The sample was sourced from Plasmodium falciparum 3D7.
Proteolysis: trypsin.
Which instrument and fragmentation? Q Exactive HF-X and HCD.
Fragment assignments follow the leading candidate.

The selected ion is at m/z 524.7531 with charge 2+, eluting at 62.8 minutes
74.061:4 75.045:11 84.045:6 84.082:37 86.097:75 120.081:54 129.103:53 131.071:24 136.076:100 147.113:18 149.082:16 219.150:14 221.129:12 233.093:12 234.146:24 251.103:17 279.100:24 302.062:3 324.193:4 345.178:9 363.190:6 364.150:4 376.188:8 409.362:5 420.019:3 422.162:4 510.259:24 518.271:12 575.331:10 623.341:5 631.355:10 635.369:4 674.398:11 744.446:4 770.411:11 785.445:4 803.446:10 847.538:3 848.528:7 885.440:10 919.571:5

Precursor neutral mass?
By the relation M = (m/z − 1.00728) × 2, M is 1047.492 Da.

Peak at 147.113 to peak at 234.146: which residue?
A residue mass of 87.032, that of serine (S), matches the observed gap of 87.033.

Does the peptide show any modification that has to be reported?
No, none to report.

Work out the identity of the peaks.
147.113 (y1); 234.146 (y2); 363.190 (y3); 510.259 (y4); 623.341 (y5); 770.411 (y6); 885.440 (y7); 279.100 (b2); 129.103 (y1-H2O); 345.178 (y3-H2O); 251.103 (a2); 364.150 (FES internal); 84.045 (imm E-H2O); 84.082 (imm K-NH3); 86.097 (imm L/I); 120.081 (imm F); 136.076 (imm Y)

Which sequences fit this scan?
YDFIFESK
Certainty: almost certain
Not ruled out: nothing close
Likely interfering peptide: VFEVGPVFR, 2+, precursor 525.29. Ions: 376.188 (b3); 575.331 (y5); 674.398 (y6); 803.446 (y7)